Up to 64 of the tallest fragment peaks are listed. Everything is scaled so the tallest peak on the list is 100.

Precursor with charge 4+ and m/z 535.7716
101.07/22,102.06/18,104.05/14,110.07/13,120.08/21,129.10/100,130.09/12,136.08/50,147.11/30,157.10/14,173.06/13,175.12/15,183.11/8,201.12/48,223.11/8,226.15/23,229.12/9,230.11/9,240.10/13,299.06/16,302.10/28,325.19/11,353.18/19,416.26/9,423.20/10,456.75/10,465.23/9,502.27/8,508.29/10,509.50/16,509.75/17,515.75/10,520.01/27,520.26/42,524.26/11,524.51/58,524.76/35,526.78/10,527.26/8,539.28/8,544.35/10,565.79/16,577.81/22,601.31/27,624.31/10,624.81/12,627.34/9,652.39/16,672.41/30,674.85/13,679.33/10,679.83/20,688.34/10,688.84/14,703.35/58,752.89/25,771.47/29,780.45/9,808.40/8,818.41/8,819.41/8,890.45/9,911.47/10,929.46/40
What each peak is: 101.07 (Q immonium); 110.07 (H immonium); 120.08 (F immonium); 129.10 (a2); 130.09 (y1-NH3); 136.08 (Y immonium); 147.11 (y1); 157.10 (b2); 565.79 (y10++); 601.31 (y11++); 674.85 (y12++); 703.35 (y13++); 752.89 (y14++); 808.40 (y15-NH3++)
Best candidate: GVYSTQVGFAGGHTRNPTYK
Certainty: very likely, 90%
Mods: none; Elemental formula: C95H142N28O29; Calculated mass: 2139.0498 Da; Bonds covered: 7 of 19; Source protein: Mitochondrial peptide methionine sulfoxide reductase (Msra, Q9D6Y7); Location: 85-104; Precursor neutral mass: 2139.057 Da

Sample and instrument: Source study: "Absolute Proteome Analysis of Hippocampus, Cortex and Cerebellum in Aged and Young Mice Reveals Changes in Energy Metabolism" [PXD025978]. This one is from Mus musculus. Sample details: strain: C57BL/10J; extract: SDS lysate, MED FASP LysC and trypsin digest. Digested with trypsin. Fragmentation was carried out by HCD, with Q Exactive HF as the instrument.